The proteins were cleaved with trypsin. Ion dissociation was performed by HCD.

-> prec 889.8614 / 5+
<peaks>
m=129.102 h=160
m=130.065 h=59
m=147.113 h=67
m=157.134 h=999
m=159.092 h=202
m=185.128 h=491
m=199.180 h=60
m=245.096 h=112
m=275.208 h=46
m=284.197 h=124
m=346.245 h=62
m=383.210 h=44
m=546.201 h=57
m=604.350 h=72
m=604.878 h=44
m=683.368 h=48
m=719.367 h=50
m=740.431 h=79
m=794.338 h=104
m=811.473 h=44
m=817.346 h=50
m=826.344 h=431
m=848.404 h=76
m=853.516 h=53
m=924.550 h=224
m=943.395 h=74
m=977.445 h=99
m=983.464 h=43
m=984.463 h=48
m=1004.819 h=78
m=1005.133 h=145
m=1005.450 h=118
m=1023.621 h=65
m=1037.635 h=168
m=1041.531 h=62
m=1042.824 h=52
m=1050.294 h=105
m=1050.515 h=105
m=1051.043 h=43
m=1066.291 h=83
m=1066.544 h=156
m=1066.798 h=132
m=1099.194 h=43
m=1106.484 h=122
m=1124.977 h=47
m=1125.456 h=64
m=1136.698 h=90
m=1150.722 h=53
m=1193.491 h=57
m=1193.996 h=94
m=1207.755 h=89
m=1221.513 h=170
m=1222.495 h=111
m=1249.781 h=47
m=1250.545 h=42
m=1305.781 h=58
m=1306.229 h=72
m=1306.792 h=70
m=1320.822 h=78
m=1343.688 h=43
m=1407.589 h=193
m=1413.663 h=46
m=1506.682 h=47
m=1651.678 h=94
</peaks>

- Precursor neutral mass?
  The neutral mass is 4444.271 Da, from (m/z − 1.00728) × 5.

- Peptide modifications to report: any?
  Yes, this peptide carries oxidation on M25 and oxidation on M27.

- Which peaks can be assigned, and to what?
    129.102 y1-H2O
  147.113 y1
  157.134 a2
  159.092 Imm-W
  185.128 b2
  245.096 M[Oxidation]P internal
  275.208 y2
  284.197 b3
  346.245 y3
  546.201 PM[Oxidation]WD internal
  683.368 b7
  719.367 y6
  811.473 b8
  817.346 y13-H2O++
  826.344 y13++
  848.404 y7
  924.550 b9
  977.445 y8
  1037.635 b10
  1099.194 b20++
  1106.484 y9
  1124.977 y18++
  1150.722 b11
  1193.491 y19++
  1193.996 y19++ isotope
  1207.755 b12
  1221.513 y10
  1320.822 b13
  1407.589 y11
  1413.663 y23++
  1506.682 y24++
  1651.678 y13

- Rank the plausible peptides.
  {"AIVDGNLKLILGLIWTLILHYSISM[Oxidation]PM[Oxidation]WDEEEDEEAKK": "high, 99%"}

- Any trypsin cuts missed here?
  Cleavage did not occur after K8 and K37; the total is 2.

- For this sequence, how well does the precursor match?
  theoretical_mz=889.8590; error=+2.7 ppm.

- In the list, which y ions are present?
  y1, y2, y3, y6, y7, y8, y9, y10, y11, y13, y18, y19, y23 and y24.